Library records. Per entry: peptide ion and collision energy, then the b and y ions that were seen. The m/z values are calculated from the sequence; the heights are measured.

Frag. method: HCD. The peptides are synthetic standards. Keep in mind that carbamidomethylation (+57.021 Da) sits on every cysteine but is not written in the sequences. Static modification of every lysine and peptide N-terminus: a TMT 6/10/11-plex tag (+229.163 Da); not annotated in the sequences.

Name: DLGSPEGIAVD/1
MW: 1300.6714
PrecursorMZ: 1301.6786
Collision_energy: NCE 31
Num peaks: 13
345.197 40 b1
458.281 32 b2
515.303 35 b3
602.335 100 b4
699.387 4 b5
700.351 21 y7
787.383 2 y8
828.430 51 b6
885.452 63 b7
957.489 1 y10
998.536 62 b8
1069.573 58 b9
1168.641 30 b10

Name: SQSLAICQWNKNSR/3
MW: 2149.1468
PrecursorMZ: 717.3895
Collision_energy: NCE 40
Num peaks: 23
175.119 44 y1
262.151 8 y2
317.202 28 b1
376.194 7 y3
445.261 20 b2
517.291 5 y6 2+
532.293 48 b3
645.377 50 b4
661.335 8 y8 2+
716.414 100 b5
753.396 7 y10 2+
829.498 33 b6
847.495 16 y5
853.454 8 y12 2+
988.525 14 b13 2+
989.529 20 b7
1033.574 13 y6
1117.587 8 b8
1161.633 7 y7
1321.663 17 y8
1434.747 9 y9
1505.784 11 y10
1618.869 5 y11

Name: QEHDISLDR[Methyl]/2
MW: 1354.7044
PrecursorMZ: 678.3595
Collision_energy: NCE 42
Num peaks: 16
189.135 100 y1
304.162 5 y2
358.229 34 b1
370.182 62 b4 2+
426.724 4 b5 2+
470.240 10 b6 2+
487.271 28 b2
504.278 11 y4
617.362 39 y5
624.330 10 b3
732.389 13 y6
739.357 42 b4
852.441 6 b5
869.448 11 y7
998.490 4 y8
1167.584 8 b8

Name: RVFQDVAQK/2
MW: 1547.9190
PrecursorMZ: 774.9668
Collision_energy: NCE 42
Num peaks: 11
376.276 68 y1
386.271 36 b1
504.334 33 y2
575.371 31 y3
674.440 51 y4
789.467 12 y5
875.494 100 b5
974.562 14 b6
1045.599 11 b7
1163.662 13 y8
1173.658 10 b8

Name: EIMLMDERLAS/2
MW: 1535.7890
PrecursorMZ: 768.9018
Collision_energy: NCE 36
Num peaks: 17
177.087 3 y2
359.213 45 b1
446.272 16 y4
472.297 26 b2
575.315 100 y5
603.337 30 b3
624.320 24 b8 2+
680.862 5 b9 2+
690.342 3 y6
716.421 30 b4
821.382 5 y7
847.462 12 b5
934.466 5 y8
962.489 42 b6
1065.507 8 y9
1091.531 5 b7
1178.591 9 y10